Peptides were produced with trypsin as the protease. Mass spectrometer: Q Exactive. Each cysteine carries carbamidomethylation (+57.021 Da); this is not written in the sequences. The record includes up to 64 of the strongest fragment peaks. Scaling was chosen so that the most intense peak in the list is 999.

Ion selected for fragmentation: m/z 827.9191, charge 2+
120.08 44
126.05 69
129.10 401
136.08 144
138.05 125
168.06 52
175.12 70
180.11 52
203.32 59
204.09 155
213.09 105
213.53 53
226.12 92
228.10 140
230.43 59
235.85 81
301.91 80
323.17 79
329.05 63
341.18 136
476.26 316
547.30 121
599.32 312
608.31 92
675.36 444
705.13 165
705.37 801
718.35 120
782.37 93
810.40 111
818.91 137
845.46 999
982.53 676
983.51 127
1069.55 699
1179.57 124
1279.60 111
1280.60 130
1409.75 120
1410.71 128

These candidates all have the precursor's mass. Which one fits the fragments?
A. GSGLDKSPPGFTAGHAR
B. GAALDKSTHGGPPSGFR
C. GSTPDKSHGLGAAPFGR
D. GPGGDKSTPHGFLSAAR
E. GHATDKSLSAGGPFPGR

Result: C, GSTPDKSHGLGAAPFGR. Matched b and y fragment ions: 2 for A, 1 for B, 10 for C, 1 for D and 4 for E.

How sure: 99%
Assigned peaks:
* 120.08 = imm F
* 175.12 = y1
* 213.09 = int PD
* 228.10 = b3-H2O
* 341.18 = int PDK
* 476.26 = y4
* 547.30 = y5
* 599.32 = y12^2+
* 675.36 = y7
* 705.37 = y14^2+
* 818.91 = precursor-H2O^2+
* 845.46 = y9
* 982.53 = y10
* 1069.55 = y11
* 1179.57 = b13